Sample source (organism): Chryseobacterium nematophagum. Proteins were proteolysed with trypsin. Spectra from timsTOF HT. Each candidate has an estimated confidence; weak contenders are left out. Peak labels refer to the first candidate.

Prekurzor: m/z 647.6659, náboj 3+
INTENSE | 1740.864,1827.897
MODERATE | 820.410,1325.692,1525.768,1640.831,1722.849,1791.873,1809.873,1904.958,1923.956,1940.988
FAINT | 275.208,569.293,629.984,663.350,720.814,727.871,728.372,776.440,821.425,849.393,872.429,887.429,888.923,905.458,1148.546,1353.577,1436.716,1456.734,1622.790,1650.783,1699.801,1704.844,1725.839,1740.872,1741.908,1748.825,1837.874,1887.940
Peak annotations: y2 +KK (275.208); y6 (776.440); y10 (1325.692); y10 2+ (663.350); y11 2+ +E (727.871); y12 +A (1525.768); y13 2+ +N (820.410); y14 +T (1740.864); y15 +S (1827.897); y11-H2O (1436.716); y13-NH3 (1622.790); y14-H2O (1722.849); y15-H2O (1809.873); parent (1940.988); y11 2+ iso1 (728.372)
Best hit: ISTNAEERYTEMQLKK
Confidence in the match: 0.99
Elemental formula: C82H137N23O29S
Calculated mass: 1939.9673 Da
Matched intensity: 74%
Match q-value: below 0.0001
Observed mass: 1939.976 Da
Order taken from the database: E7-T10, E11-L14